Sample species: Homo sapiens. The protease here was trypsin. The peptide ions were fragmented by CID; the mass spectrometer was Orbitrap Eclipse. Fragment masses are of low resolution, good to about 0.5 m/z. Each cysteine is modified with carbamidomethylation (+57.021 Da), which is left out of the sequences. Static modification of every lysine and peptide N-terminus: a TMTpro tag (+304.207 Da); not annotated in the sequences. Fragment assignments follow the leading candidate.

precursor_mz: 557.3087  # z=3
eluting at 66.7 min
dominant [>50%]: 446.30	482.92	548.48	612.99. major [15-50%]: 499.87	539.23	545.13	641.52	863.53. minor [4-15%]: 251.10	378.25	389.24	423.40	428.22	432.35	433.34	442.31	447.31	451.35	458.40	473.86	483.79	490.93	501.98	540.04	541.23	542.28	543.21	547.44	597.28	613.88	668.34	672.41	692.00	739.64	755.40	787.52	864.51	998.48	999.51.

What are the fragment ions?
389.24 (y(3)), 446.30 (y(4)), 672.41 (y(6)), 787.52 (y(7)), 458.40 (y(8)^2), 501.98 (y(9)^2), 597.28 (b(2)), 668.34 (b(3)), 755.40 (b(4)), 998.48 (b(6)), 499.87 (b(6)^2), 612.99 (b(8)^2), 641.52 (b(9)^2), 692.00 (b(10)^2), 428.22 (y(4)-18), 490.93 (b(6)-18^2), 547.44 (b(7)-18^2), 739.64 (b(11)-18^2), 447.31 (y(4)+i), 999.51 (b(6)+i)

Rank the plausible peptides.
* YEASQDLLGTLR	0.99

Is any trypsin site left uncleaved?
There are none.